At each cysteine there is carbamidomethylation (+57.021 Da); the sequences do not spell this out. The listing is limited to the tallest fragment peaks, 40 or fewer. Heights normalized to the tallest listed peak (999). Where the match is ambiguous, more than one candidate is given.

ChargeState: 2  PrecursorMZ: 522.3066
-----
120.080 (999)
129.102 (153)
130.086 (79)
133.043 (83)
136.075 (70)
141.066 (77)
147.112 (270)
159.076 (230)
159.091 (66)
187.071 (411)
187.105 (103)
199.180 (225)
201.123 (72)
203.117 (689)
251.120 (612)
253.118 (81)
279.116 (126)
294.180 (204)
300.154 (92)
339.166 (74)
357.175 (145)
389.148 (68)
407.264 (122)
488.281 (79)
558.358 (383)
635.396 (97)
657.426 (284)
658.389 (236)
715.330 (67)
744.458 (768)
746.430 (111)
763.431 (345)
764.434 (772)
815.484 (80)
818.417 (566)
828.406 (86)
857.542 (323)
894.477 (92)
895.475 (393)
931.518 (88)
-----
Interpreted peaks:
* 147.112 = y1
* 558.358 = y5
* 657.426 = y6
* 744.458 = y7
* 857.542 = y8
* 187.071 = b2
* 300.154 = b3
* 129.102 = y1-H2O
* 130.086 = y1-NH3
* 159.076 = a2
Potential peptides: {"GELSVGQLLK": "99%"}
Molecular formula: C46H82N12O15
Share of listed intensity explained: 30%
Bonds covered: 5 of 9
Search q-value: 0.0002
Organism: Homo sapiens
Order taken from the database: G1-E2, G6-L9

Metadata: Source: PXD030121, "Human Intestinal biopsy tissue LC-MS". The specimen is from Homo sapiens. The proteins were cleaved with trypsin. Tandem mass spectra were obtained on Orbitrap Exploris 480 by means of HCD fragmentation.